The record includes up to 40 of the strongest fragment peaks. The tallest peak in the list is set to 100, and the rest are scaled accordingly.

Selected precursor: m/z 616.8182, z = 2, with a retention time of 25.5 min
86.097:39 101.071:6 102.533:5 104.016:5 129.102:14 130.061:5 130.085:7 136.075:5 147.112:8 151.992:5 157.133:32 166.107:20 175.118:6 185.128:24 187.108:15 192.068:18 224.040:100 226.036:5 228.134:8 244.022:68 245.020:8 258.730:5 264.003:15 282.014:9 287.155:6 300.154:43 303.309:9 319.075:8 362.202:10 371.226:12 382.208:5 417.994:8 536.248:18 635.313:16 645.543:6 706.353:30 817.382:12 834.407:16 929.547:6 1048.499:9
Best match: LADVQAVC[Propionamide]SQK
Conf.: secure, 99%
Calculated monoisotopic mass: 1231.6231 Da | Matched intensity: 45% | Bonds covered: 8 of 10 | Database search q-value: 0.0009 | Specificity: one end was not made by the enzyme
Peak labels: y1 at 147.112, y3 at 362.202, y4 at 536.248, y5 at 635.313, y6 at 706.353, y7 at 834.407, y9 at 1048.499, b2 at 185.128, b3 at 300.154, y1-18 at 129.102, y1-17 at 130.085, y7-17 at 817.382, a2 at 157.133, int(VQ) at 228.134, Imm-L/I at 86.097, Imm-Q at 101.071

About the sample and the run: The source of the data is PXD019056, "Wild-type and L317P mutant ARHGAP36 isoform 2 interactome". This sample is of Mus musculus origin. Experimental condition: strain: NIH-3T3; material: fibroblast cells; treatment: retroviral transduction of ARHGAP36-LAP; time: 24 hours after transduction; medium: DMEM with 10% calf serum; extract: LAP tandem affinity purification (anti-GFP and S-protein beads), on-bead digest. The peptides come from proteins digested with trypsin.